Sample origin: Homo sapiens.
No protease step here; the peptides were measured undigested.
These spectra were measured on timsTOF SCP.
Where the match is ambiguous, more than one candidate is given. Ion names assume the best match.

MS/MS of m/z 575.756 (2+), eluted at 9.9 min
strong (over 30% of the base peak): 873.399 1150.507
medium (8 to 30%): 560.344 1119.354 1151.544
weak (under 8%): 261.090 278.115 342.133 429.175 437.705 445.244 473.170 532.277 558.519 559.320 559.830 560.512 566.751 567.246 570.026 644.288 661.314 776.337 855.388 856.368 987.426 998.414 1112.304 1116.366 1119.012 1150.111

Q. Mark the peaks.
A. 261.090: b2-NH3, 278.115: b2, 342.133: int PDE, 445.244: y4, 473.170: b4-NH3, 532.277: y5, 566.751: parent-H2O(2+), 567.246: parent-NH3(2+), 644.288: y6-NH3, 661.314: y6, 776.337: y7, 855.388: y8-H2O, 856.368: y8-NH3, 873.399: y8, 987.426: y9, 1150.507: parent

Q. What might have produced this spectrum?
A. YNPDESSKPN
Match probability: 99%

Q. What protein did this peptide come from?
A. Fibrinogen gamma chain (FGG, P02679), residues 94 to 103.

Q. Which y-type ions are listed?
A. y4, y5, y6, y7, y8 and y9.